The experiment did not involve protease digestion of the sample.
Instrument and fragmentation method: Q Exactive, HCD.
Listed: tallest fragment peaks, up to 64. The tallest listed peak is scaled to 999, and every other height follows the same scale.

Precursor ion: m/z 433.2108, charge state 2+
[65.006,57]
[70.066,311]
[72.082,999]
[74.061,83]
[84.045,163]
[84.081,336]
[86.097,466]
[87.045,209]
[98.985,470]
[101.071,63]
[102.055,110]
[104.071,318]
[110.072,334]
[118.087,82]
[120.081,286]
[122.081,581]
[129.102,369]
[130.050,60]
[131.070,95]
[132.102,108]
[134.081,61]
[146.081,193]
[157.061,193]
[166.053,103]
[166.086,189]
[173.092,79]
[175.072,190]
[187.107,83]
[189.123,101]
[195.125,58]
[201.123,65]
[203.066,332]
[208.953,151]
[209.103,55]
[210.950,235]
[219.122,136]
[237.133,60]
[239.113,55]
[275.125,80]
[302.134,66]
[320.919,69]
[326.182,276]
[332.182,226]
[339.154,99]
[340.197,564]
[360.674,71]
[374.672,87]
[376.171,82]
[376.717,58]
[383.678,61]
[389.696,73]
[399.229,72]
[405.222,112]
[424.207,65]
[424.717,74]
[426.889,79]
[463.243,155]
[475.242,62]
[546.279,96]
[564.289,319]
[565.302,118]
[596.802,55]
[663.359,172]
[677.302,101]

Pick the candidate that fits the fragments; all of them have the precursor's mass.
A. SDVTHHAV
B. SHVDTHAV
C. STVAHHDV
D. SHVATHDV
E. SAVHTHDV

Answer: A

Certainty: 0.99
Peak assignments:
m/z 72.082: V immonium
m/z 110.072: H immonium
m/z 203.066: b_2
m/z 564.289: y_5
m/z 326.182: y_3
m/z 332.182: y_6^2
m/z 175.072: a_2
m/z 663.359: y_6
m/z 463.243: y_4
m/z 189.123: y_2
m/z 677.302: b_6
m/z 339.154: b_6^2
m/z 546.279: y_5-H2O
m/z 374.672: b_7^2
m/z 74.061: T immonium
m/z 376.171: internal-THH
m/z 118.087: y_1
m/z 389.696: y_7^2
m/z 302.134: b_3
m/z 424.207: precursor-H2O^2
m/z 475.242: internal-VTHH